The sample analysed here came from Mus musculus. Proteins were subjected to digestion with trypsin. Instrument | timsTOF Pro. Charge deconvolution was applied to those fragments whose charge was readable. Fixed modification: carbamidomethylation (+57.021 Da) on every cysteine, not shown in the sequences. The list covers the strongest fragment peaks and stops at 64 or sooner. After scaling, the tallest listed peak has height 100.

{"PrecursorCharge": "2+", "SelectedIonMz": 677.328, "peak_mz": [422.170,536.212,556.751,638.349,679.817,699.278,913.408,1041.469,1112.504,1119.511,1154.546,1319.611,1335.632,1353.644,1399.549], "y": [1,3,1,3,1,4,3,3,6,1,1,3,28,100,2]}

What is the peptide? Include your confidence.
QLAQK(hib)YNCDK (confidence 0.90)

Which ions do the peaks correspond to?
[(1353.644, "p"), (1112.504, "y8"), (699.278, "y5"), (638.349, "b5-17"), (913.408, "y6"), (1041.469, "y7"), (536.212, "y4"), (422.170, "y3"), (556.751, "y8(2+)")]

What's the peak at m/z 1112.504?
The ion y8 gives the peak at m/z 1112.504; it corresponds to the last 8 residues (AQKYNCDK), charge 1+.